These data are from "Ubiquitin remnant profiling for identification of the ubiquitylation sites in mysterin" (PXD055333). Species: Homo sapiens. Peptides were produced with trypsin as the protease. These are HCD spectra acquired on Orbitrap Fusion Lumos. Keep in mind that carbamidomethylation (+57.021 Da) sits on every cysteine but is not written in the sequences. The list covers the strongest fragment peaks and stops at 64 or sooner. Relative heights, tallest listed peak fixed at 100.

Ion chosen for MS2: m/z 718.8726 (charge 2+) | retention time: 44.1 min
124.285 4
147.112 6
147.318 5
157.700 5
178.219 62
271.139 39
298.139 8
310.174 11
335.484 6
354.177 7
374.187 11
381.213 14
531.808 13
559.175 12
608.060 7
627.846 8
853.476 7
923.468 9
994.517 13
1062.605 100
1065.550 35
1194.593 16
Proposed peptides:
- K[+114.0429]EAAENSLVAYK	99%
PTMs: a diglycine remnant of ubiquitin on K1 | Error: -0.0 ppm | Intensity explained: 28% | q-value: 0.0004 | Protein match: 14-3-3 protein epsilon (YWHAE, P62258) | Protein positions: 142-153 | Residues the ladder does not order: E5-V9
Ion assignments:
1065.550: y10
1194.593: y11
381.213: y3
994.517: y9
310.174: y2
923.468: y8
354.177: b2-H2O
147.112: y1